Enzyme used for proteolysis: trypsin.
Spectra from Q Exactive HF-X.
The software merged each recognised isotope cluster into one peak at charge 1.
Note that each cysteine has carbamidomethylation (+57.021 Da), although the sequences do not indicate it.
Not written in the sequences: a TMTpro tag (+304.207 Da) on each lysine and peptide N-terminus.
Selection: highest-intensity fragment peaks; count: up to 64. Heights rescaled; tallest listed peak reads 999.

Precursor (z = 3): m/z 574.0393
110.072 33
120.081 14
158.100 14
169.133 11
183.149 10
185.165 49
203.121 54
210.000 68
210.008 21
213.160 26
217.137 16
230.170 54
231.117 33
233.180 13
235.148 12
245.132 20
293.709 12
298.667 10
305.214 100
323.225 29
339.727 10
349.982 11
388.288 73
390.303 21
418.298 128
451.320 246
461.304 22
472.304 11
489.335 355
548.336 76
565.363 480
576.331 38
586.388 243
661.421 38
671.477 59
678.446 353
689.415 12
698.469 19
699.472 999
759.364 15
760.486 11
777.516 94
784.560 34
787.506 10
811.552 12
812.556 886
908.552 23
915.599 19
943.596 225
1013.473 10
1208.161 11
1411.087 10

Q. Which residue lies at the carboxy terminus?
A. Lysine (K).

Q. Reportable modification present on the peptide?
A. Modifications to report: none.

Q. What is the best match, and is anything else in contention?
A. LAPLLMVLNK
Posterior probability: 0.99

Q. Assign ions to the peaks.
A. y1 at 451.320 | y2 at 565.363 | y3 at 678.446 | y3^2+ at 339.727 | y4 at 777.516 | y5 at 908.552 | b1 at 418.298 | b2 at 489.335 | b3 at 586.388 | b4 at 699.472 | b5 at 812.556 | b6 at 943.596 | y2-NH3 at 548.336 | y3-NH3 at 661.421 | y4-NH3 at 760.486 | a1 at 390.303 | a4 at 671.477 | a5 at 784.560 | a6 at 915.599 | VL-CO internal at 185.165 | MV-CO internal at 203.121 | VL internal at 213.160 | LM-CO internal at 217.137 | MV internal at 231.117 | LM internal at 245.132 | cleaved tag at 305.214

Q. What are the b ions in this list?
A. b1, b2, b3, b4, b5 and b6.

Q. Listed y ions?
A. y1, y2, y3, y4 and y5.